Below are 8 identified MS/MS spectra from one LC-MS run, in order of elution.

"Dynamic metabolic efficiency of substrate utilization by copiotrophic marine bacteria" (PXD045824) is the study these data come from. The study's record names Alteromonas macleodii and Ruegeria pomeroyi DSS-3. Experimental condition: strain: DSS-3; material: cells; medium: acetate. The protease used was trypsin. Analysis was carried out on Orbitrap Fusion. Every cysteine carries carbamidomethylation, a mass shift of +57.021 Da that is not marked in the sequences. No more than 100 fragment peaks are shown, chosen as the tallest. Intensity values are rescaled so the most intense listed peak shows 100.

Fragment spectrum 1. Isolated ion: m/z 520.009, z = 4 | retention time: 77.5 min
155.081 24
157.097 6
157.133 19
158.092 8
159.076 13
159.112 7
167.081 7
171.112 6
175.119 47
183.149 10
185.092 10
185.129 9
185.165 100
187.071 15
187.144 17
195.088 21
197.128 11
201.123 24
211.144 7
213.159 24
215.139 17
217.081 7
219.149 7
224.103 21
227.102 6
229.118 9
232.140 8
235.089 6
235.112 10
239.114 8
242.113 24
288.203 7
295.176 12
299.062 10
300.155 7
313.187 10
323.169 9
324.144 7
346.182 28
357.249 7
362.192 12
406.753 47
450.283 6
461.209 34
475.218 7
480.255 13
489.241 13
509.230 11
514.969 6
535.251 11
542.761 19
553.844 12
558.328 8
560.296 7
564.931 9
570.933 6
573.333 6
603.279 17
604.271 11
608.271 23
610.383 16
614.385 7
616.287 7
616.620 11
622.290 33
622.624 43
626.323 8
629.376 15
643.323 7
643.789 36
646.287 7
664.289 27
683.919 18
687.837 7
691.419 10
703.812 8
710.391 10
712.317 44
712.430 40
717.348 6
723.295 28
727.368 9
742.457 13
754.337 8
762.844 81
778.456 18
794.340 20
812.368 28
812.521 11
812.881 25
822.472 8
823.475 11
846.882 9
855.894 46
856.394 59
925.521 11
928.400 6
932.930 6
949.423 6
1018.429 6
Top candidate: LVGPSVTHSDRDGFESAFR [99%]
PTMs: none; Intensity explained: 42%; From protein: DNA-binding protein, putative (SPO2836, Q5LPL2); Organism: Ruegeria pomeroyi; Precursor neutral mass: 2076.007 Da
Fragment annotation:
a2+: 185.17
y13++: 762.84
y15++ isotope: 856.39
y1+: 175.12
y15++: 855.89
y12++: 712.32
y17+++ isotope: 622.62
y11++: 643.79
y17+++: 622.29
y14++: 812.37
internal GPS: 242.11
b2+: 213.16
internal GPS-H2O: 224.10
y9++: 542.76
y16+++: 603.28
y4+: 480.26
y15-H2O++: 846.88
y1-NH3+: 158.09
y13-NH3++: 754.34
y12-NH3++: 703.81
y12+++: 475.22
y15+++: 570.93
y17++: 932.93

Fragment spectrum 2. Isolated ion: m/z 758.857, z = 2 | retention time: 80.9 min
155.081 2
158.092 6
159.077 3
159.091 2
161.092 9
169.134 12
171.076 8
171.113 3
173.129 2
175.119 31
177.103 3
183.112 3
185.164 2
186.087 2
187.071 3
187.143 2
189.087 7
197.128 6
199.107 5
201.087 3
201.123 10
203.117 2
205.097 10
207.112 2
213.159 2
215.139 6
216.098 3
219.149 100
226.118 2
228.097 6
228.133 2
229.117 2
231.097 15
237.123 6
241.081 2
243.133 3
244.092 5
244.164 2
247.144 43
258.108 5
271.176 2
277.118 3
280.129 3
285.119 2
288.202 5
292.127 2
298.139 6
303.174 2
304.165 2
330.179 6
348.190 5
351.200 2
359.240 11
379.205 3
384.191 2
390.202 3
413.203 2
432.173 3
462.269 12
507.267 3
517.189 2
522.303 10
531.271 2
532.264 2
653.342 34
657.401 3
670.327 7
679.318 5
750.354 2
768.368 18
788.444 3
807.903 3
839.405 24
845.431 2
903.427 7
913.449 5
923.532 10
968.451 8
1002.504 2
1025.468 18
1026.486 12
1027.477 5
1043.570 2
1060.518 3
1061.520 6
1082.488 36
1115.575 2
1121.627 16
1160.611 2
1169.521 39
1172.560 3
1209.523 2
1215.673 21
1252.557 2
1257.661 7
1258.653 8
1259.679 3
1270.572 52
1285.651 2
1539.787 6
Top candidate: FVTSGGEADMYAIR [99%]
PTMs: none; Intensity explained: 62%; From protein: Glutamate-1-semialdehyde 2,1-aminomutase (hemL, Q5LT17); Organism: Ruegeria pomeroyi; Precursor neutral mass: 1515.699 Da
Fragment annotation:
a2+: 219.15
y12+: 1270.57
b2+: 247.14
y11+: 1169.52
y10+: 1082.49
y5+: 653.34
y1+: 175.12
y7+: 839.41
y9+: 1025.47
y6+: 768.37
y3+: 359.24
internal VT: 201.12
y4+: 522.30
internal TS-CO: 161.09
internal TS-H2O: 171.08
y8+: 968.45
internal TS: 189.09
y1-NH3+: 158.09
b3-H2O+: 330.18
y2+: 288.20
internal GEA: 258.11
internal GGE: 244.09
b3+: 348.19
internal VT-H2O: 183.11
internal EA: 201.09
internal GE: 187.07
internal GE-CO: 159.08
y12-H2O+: 1252.56
y2-NH3+: 271.18
internal VT-CO: 173.13

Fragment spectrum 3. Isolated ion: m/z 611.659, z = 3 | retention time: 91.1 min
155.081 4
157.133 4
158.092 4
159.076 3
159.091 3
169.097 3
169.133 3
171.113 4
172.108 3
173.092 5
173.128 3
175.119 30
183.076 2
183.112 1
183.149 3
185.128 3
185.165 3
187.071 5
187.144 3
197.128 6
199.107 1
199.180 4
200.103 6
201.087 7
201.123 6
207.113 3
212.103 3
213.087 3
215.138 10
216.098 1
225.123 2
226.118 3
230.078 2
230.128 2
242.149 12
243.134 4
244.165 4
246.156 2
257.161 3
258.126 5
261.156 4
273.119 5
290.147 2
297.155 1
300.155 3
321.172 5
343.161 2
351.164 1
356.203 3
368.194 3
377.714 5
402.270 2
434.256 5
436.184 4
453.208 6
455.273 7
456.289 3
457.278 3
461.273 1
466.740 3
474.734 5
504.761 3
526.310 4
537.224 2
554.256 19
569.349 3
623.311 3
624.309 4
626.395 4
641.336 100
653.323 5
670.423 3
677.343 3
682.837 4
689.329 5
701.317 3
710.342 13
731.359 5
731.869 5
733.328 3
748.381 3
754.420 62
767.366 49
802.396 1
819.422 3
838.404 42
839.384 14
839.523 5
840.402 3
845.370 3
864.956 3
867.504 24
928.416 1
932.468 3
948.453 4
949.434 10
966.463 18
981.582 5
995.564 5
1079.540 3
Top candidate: RAGAVADILQAGGVTYDR [99%]
PTMs: none; Intensity explained: 70%; From protein: OmpA domain protein (SPO3576, Q5LMI7); Organism: Ruegeria pomeroyi; Precursor neutral mass: 1831.955 Da
Fragment annotation:
b7+: 641.34
b8+: 754.42
y7+: 767.37
y8+: 838.40
y1+: 175.12
b9+: 867.50
y4+: 554.26
y9+: 966.46
y6+: 710.34
internal LQ: 242.15
y9-NH3+: 949.43
b5+: 455.27
internal VT: 201.12
internal QA: 200.10
y3+: 453.21
y5+: 653.32
y9-H2O++: 474.73
internal AD: 187.07
b9++: 434.26
b10+: 995.56
y2-NH3+: 273.12
b7++: 321.17
b8++: 377.71
b6+: 526.31
y1-NH3+: 158.09
internal AV: 171.11
y3-NH3+: 436.18
y9-H2O+: 948.45
b7-NH3+: 624.31
internal AD-CO: 159.08
y10+: 1079.54
internal ADI: 300.16
internal QA-CO: 172.11
internal VT-CO: 173.13
b4+: 356.20
y2+: 290.15
y4-NH3+: 537.22
internal VT-H2O: 183.11

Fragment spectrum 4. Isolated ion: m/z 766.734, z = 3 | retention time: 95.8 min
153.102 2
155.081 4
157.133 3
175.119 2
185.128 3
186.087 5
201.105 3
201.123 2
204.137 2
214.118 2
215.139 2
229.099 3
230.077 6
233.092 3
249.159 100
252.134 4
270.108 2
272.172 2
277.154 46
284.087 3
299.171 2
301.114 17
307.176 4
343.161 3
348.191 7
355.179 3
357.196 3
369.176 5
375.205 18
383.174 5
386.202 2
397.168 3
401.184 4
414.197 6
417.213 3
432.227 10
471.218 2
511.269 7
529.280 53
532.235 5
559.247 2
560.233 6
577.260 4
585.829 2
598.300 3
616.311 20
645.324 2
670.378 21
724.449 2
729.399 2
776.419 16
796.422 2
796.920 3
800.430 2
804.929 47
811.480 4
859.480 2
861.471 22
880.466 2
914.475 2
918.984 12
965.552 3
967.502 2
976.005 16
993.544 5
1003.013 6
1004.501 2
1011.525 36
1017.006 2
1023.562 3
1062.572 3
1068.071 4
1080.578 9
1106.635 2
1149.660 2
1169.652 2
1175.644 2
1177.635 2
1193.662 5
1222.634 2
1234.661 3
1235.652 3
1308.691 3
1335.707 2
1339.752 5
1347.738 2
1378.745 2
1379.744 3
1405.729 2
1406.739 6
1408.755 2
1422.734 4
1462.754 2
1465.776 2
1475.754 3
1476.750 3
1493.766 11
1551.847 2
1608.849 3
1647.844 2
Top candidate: YLANDLGPDGIRVNAISPGPMK [99%]
PTMs: none; Intensity explained: 77%; From protein: Enoyl-[acyl-carrier-protein] reductase [NADH] (fabI-3, Q5LKE2); Organism: Ruegeria pomeroyi; Precursor neutral mass: 2297.180 Da
Fragment annotation:
a2+: 249.16
y5+: 529.28
y16++: 804.93
b2+: 277.15
y20++: 1011.53
y17++: 861.47
y13++: 670.38
y6+: 616.31
y3+: 375.21
internal AND: 301.11
y19++: 976.01
y15++: 776.42
y18++: 918.98
y4+: 432.23
b3+: 348.19
y20-NH3++: 1003.01
b5-NH3+: 560.23
internal LAND: 414.20
internal ND: 230.08
internal AN: 186.09
y13+: 1339.75
internal PGPM: 383.17
b5+: 577.26
internal GP: 155.08
internal PGP: 252.13
y21++: 1068.07
internal NDL: 343.16
internal LA: 185.13
internal PM: 229.10
y6-H2O+: 598.30
internal PM-CO: 201.11
y16+: 1608.85
y3-H2O+: 357.20
internal LA-CO: 157.13
y16-NH3++ isotope: 796.92
internal NAIS: 386.20
y16-NH3++: 796.42
internal LAN: 299.17
y8+: 800.43
y9+: 914.48
internal GPD: 270.11
y7+: 729.40
y11+: 1169.65
internal IS: 201.12
internal VN: 214.12
b5-H2O+: 559.25

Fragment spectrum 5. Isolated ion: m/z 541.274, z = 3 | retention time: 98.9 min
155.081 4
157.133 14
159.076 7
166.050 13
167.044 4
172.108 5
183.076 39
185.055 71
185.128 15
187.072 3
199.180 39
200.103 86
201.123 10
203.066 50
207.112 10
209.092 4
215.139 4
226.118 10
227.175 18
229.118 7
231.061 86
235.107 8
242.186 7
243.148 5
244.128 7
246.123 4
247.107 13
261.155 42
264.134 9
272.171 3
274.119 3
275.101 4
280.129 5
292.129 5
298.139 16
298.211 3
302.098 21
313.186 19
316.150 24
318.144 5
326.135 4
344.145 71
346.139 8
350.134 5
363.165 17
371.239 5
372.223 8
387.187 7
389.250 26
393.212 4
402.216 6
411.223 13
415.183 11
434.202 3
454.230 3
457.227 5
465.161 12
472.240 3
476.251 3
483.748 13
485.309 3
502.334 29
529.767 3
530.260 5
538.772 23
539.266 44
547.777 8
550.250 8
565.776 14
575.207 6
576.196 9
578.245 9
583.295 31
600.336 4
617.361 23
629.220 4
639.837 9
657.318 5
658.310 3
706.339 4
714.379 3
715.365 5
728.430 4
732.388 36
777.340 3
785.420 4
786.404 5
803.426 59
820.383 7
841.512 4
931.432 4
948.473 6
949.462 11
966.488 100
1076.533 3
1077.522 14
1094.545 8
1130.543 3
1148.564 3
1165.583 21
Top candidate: DDLIAQYADDLKNK [99%]
PTMs: none; Intensity explained: 77%; From protein: DUF2853 family protein (SPO3859, Q5LLR2); Organism: Ruegeria pomeroyi; Precursor neutral mass: 1620.800 Da
Fragment annotation:
y8+: 966.49
internal AQ: 200.10
b2+: 231.06
b3+: 344.15
y7+: 803.43
a2+: 203.07
y9-NH3++: 539.27
y2+: 261.16
internal LI-CO: 199.18
y6+: 732.39
y10++: 583.30
y4+: 502.33
y3+: 389.25
a3+: 316.15
y9-H2O++: 538.77
y5+: 617.36
internal ADD: 302.10
y10+: 1165.58
internal IAQ: 313.19
internal LI: 227.18
internal AQY: 363.17
internal IA: 185.13
internal IA-CO: 157.13
y9-NH3+: 1077.52
y8++: 483.75
internal YADD: 465.16
y8-NH3+: 949.46
internal ADDL: 415.18
internal DL-CO: 201.12
internal YA-CO: 207.11
internal QY-CO: 264.13
y11++: 639.84
y9++: 547.78
internal YA: 235.11
y9+: 1094.55
y3-NH3+: 372.22
y2-NH3+: 244.13
internal LK: 242.19
internal DL: 229.12
internal AD-CO: 159.08
y8-H2O+: 948.47
y7++: 402.22
y7-NH3+: 786.40
internal AQ-CO: 172.11
b4+: 457.23
y6-NH3+: 715.37
y3-H2O+: 371.24
internal YAD: 350.13
internal QY: 292.13
b3-H2O+: 326.14
y5-NH3+: 600.34
y7-H2O++: 393.21
y7-H2O+: 785.42
internal AQYA: 434.20
internal LIA: 298.21
y6-H2O+: 714.38
internal AD: 187.07
y9-H2O+: 1076.53
y4-NH3+: 485.31
y10-NH3+: 1148.56
internal DDLK: 472.24
internal IAQY: 476.25

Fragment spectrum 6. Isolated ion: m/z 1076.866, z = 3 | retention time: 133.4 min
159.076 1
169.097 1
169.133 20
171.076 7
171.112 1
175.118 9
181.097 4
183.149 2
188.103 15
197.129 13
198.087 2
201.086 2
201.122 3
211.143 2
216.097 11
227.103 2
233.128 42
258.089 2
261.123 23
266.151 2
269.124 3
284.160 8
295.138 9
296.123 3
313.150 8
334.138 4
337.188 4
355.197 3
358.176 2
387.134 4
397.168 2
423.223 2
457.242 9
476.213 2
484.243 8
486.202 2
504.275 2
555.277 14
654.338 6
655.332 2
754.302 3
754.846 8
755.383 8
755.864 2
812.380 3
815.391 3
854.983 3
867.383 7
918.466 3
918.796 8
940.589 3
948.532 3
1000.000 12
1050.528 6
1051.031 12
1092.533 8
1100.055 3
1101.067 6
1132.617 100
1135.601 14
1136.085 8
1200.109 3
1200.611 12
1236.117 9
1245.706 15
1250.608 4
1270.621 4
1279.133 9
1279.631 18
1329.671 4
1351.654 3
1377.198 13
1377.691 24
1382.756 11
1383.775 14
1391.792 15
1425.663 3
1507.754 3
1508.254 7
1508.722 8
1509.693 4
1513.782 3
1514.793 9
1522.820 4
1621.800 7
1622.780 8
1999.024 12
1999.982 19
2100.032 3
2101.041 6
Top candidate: NTPYPVSAEAVTPCEVMHIPSPVFVSLMR [99%]
PTMs: only the fixed ones; Intensity explained: 51%; From protein: Cyclic nucleotide-binding protein (SPOA0323, Q5LKQ8); Organism: Ruegeria pomeroyi; Precursor neutral mass: 3227.576 Da
Fragment annotation:
y10+: 1132.62
y25++ isotope: 1377.69
y23++ isotope: 1279.63
a2+: 188.10
y11+: 1245.71
internal PVSAEA: 555.28
y25++: 1377.20
y18++ isotope: 1051.03
y17++: 1000.00
y17+: 1999.02
b2+: 216.10
y12+: 1382.76
y23++: 1279.13
internal PYPV: 457.24
y1+: 175.12
b3-H2O+: 295.14
internal PVSAE: 484.24
b3+: 313.15
internal PVS: 284.16
y18++: 1050.53
y18+ isotope: 2101.04
y23-NH3++: 1270.62
internal PCE: 387.13
y21++: 1200.11
y13+: 1513.78
internal PCEVMH: 754.30
y18+: 2100.03
y19++: 1100.06
b3-NH3+: 296.12
y8+: 948.53
internal PVSA: 355.20
b8-H2O+: 812.38
internal PCEV: 486.20
b4+: 476.21
internal PYP: 358.18
internal PVS-H2O: 266.15
b2-H2O+: 198.09

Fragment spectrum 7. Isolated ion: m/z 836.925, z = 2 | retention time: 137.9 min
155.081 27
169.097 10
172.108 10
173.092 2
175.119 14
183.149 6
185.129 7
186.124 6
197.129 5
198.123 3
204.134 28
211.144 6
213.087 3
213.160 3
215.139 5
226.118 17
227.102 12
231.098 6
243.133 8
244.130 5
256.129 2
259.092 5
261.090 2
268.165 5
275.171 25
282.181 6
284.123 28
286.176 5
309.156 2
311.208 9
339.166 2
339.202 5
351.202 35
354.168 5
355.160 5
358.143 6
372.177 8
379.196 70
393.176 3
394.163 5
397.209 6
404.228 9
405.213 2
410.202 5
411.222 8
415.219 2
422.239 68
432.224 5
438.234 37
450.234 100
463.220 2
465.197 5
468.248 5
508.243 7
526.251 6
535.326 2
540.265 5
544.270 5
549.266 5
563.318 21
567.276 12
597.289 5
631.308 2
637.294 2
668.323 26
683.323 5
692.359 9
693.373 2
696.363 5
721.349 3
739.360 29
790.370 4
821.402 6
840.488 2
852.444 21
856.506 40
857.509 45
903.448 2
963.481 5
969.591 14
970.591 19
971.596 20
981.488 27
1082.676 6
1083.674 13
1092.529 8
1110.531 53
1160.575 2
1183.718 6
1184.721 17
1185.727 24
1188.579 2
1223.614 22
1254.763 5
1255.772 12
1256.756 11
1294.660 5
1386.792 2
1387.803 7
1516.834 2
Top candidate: (-17.03)-QIGPALEELATEYAGK [99%]
PTMs: cyclisation to pyroglutamate on the N-terminus; Intensity explained: 64%; From protein: Thioredoxin (trx, Q5LLP8); Organism: Ruegeria pomeroyi; Precursor neutral mass: 1671.835 Da
Fragment annotation:
b5+: 450.23
b4+: 379.20
a5+: 422.24
y10+: 1110.53
y4+: 438.23
a4+: 351.20
y7+: 739.36
y2+: 204.13
y9+: 981.49
internal GP: 155.08
y6+: 668.32
y3+: 275.17
y11+: 1223.61
y8+: 852.44
b6+: 563.32
internal GPA: 226.12
y5+: 567.28
internal PA: 169.10
b7+: 692.36
internal LE: 243.13
internal PALE: 411.22
internal LEE: 372.18
y10-H2O+: 1092.53
internal AL: 185.13
b8+: 821.40
y2-H2O+: 186.12
internal PAL: 282.18
internal TE: 231.10
y5-H2O+: 549.27
a2+: 197.13
internal PALEE: 540.27
internal LEE-H2O: 354.17
y9-H2O+: 963.48
y12+: 1294.66
internal TEY: 394.16
internal EE: 259.09
internal ATEY: 465.20
internal IGPA: 339.20
b5-H2O+: 432.22
internal LAT: 286.18
internal LE-CO: 215.14
internal IGP: 268.17
y7-H2O+: 721.35
internal TE-H2O: 213.09
a6+: 535.33
internal ELAT: 415.22
internal AT: 173.09

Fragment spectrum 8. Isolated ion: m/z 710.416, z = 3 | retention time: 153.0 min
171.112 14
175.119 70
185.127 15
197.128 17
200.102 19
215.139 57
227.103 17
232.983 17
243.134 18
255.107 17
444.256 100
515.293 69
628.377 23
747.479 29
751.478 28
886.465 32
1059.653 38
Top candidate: APVPLGVILAQLAEELAPTAR [90%]
PTMs: none; Intensity explained: 86%; From protein: histidine kinase (SPO1505, Q5LTA9); Organism: Ruegeria pomeroyi; Precursor neutral mass: 2128.226 Da
Fragment annotation:
y4+: 444.26
y1+: 175.12
y5+: 515.29
internal EL-CO: 215.14
b11+: 1059.65
y8+: 886.47
b8+: 747.48
y6+: 628.38
internal AQ: 200.10
internal EL: 243.13
internal PV: 197.13
internal LA: 185.13
internal LG: 171.11